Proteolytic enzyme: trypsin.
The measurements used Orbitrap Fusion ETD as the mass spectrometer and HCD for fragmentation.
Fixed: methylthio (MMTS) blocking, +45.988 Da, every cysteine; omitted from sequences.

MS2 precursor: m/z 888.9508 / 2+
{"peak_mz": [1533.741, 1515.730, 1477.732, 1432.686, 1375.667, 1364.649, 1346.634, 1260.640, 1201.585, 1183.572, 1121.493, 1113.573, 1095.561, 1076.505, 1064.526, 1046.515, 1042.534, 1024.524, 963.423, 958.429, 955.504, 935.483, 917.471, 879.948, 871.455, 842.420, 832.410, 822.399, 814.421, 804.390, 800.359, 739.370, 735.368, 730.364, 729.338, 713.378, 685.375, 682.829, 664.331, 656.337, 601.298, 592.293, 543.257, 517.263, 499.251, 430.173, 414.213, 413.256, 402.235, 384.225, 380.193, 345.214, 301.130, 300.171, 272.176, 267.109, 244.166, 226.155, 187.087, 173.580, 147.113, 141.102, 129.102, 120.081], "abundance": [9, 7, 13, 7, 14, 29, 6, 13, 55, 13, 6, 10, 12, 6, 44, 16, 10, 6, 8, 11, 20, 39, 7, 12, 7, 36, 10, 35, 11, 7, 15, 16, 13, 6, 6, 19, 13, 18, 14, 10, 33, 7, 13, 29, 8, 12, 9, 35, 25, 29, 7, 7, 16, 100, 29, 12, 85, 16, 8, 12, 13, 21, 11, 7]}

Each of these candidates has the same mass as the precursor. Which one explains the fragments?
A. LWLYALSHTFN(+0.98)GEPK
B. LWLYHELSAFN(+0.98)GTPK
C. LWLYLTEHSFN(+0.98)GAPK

Which one? B, LWLYHELSAFN(+0.98)GTPK.

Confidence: almost certain, 99%
Annotation: 147.113 is y1, 244.166 is y2, 345.214 is y3, 402.235 is y4, 517.263 is y5, 664.331 is y6, 735.368 is y7, 822.399 is y8, 935.483 is y9, 1064.526 is y10, 1201.585 is y11, 601.298 is y11++, 1364.649 is y12, 682.829 is y12++, 1477.732 is y13, 739.370 is y13++, 832.410 is y14++, 300.171 is b2, 413.256 is b3, 713.378 is b5, 842.420 is b6, 955.504 is b7, 1042.534 is b8, 1113.573 is b9, 1260.640 is b10, 1375.667 is b11, 1432.686 is b12, 1533.741 is b13, 129.102 is y1-H2O, 226.155 is y2-H2O, 384.225 is y4-H2O, 499.251 is y5-H2O, 804.390 is y8-H2O, 917.471 is y9-H2O, 1046.515 is y10-H2O, 1183.572 is y11-H2O, 592.293 is y11-H2O++, 1346.634 is y12-H2O, 730.364 is y13-H2O++, 1024.524 is b8-H2O, 1095.561 is b9-H2O, 1515.730 is b13-H2O, 272.176 is a2, 814.421 is a6, 879.948 is prec-H2O++, 267.109 is int. HE, 301.130 is int. YH, 380.193 is int. HEL, 414.213 is int. LYH, 430.173 is int. YHE, 543.257 is int. LYHE, 120.081 is Imm-F